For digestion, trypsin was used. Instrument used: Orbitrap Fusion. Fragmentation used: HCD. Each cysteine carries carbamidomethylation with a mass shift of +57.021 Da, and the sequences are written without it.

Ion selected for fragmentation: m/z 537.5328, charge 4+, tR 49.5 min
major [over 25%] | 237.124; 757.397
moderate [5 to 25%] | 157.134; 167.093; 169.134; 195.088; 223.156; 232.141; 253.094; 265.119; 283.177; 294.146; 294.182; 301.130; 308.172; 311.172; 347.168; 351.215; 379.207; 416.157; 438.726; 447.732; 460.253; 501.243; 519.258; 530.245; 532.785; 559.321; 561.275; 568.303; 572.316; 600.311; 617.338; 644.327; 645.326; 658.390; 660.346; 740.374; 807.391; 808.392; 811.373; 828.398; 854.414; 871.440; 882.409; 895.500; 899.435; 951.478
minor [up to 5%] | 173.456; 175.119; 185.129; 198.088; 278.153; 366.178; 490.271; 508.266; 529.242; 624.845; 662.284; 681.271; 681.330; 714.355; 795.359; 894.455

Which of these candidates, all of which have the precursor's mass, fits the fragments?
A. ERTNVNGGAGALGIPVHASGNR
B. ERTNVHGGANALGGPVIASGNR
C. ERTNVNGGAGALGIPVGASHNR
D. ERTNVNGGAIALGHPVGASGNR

Answer: D
Matched b and y ions per candidate: 8 for A, 4 for B, 8 for C and 15 for D.

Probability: 99%
Peak assignments: y8 at 757.397 | b4 at 501.243 | y12(2+) at 568.303 | y6 at 561.275 | b9 at 899.435 | b9-NH3 at 882.409 | a9 at 871.440 | int(ALGH) at 379.207 | b8 at 828.398 | int(GH) at 195.088 | a5 at 572.316 | int(GH-CO) at 167.093 | y10 at 951.478 | b5 at 600.311 | b8-NH3 at 811.373 | y7 at 660.346 | int(AI-CO) at 157.134 | int(LGH) at 308.172 | y9(2+) at 447.732 | y11(2+) at 532.785 | y8-NH3 at 740.374 | y9-H2O(2+) at 438.726 | int(AI) at 185.129 | y9 at 894.455 | y1 at 175.119 | b6 at 714.355 | y13(2+) at 624.845